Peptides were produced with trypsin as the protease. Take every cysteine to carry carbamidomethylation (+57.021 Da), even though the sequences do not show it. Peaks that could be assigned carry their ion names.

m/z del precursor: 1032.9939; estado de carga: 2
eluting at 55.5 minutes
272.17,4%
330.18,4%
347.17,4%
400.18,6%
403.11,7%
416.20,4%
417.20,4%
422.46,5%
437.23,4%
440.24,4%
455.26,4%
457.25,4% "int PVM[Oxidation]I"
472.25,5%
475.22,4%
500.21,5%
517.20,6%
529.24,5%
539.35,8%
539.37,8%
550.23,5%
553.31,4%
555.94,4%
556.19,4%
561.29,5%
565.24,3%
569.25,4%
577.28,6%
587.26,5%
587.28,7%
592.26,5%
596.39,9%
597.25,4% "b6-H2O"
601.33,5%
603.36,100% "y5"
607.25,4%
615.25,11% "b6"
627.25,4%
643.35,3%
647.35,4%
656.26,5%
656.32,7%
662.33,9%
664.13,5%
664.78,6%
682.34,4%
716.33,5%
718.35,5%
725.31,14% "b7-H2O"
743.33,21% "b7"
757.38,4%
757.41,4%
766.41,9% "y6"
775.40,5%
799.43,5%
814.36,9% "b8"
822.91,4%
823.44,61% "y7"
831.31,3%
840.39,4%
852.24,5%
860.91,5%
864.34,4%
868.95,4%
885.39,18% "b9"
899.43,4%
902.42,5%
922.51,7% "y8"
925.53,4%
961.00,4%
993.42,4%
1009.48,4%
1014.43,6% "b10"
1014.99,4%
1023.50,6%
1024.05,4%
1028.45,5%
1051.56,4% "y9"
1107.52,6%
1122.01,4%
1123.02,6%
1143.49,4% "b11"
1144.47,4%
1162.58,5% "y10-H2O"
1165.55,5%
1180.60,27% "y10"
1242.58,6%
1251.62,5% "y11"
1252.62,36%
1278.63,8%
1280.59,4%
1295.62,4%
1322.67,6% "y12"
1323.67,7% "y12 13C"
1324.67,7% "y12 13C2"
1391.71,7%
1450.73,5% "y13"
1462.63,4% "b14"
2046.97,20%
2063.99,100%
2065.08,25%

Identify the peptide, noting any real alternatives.
DVDDGLQAAEEVGYPVM[Oxidation]IK, very high

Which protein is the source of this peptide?
Acetyl-CoA carboxylase 1 (ACACA, Q13085), residues 293 to 311.

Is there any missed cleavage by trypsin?
Missed sites: 0.